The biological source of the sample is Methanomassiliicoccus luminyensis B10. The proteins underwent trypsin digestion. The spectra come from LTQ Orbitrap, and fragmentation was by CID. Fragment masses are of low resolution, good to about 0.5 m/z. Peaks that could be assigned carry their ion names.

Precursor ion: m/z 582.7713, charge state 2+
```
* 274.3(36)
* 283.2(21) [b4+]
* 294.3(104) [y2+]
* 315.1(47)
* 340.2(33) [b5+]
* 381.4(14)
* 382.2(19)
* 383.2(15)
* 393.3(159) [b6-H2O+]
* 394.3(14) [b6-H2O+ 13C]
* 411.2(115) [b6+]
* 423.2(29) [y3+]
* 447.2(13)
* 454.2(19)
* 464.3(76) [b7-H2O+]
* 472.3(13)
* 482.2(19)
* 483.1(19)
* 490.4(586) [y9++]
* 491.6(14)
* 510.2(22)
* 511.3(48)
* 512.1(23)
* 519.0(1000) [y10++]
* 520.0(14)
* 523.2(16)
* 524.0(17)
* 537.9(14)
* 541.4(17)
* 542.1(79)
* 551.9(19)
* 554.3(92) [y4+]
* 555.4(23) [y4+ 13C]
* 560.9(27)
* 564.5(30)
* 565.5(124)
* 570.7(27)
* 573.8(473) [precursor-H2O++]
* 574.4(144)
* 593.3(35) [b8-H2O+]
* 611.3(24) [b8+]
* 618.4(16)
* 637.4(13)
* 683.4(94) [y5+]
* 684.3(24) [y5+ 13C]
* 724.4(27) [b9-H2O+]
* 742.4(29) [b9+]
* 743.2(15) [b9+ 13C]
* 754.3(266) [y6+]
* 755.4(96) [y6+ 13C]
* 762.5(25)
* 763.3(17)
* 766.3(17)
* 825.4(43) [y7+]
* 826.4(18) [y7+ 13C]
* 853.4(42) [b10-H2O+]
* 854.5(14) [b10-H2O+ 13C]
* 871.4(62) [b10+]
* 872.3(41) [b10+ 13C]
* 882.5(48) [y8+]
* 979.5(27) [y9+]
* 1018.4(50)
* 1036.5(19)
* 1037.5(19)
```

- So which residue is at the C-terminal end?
  Lysine (K)

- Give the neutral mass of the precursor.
  1163.528 Da, found by subtracting 1.00728 from the m/z and multiplying the difference by 2.

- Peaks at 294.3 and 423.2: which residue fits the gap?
  The distance between the peaks is 128.9, which fits the residue mass of glutamate (E), 129.0.

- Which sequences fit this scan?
  1. GAGPGAAEMEFK - 0.99